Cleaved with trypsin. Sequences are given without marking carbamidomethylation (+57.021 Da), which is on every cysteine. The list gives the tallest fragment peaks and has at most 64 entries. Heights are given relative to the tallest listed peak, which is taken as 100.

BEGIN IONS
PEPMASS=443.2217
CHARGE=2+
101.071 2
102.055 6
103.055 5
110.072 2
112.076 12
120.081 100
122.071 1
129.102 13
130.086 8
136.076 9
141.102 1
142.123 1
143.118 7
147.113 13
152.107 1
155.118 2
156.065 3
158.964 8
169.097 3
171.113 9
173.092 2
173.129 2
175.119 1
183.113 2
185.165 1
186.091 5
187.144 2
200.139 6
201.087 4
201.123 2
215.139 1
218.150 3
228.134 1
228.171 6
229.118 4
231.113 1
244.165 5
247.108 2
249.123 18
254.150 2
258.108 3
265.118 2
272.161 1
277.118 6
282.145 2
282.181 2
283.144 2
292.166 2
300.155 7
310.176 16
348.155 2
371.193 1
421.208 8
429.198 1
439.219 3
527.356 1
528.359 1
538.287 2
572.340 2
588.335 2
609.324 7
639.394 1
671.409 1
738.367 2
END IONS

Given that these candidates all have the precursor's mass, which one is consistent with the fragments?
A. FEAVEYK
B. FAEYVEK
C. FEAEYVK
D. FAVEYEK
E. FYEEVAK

Answer: A

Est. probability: 0.99
Peak assignments: 102.055 E immonium, 120.081 F immonium, 129.102 y1-H2O, 130.086 y1-NH3, 136.076 Y immonium, 143.118 AV-CO internal, 147.113 y1, 171.113 AV internal, 173.092 EA-CO internal, 201.087 EA internal, 201.123 VE-CO internal, 229.118 VE internal, 249.123 a2, 277.118 b2, 282.145 EAV-H2O internal, 292.166 y2-H2O, 300.155 EAV internal, 310.176 y2, 348.155 b3, 421.208 y3-H2O, 429.198 EAVE internal, 439.219 y3, 538.287 y4, 609.324 y5, 738.367 y6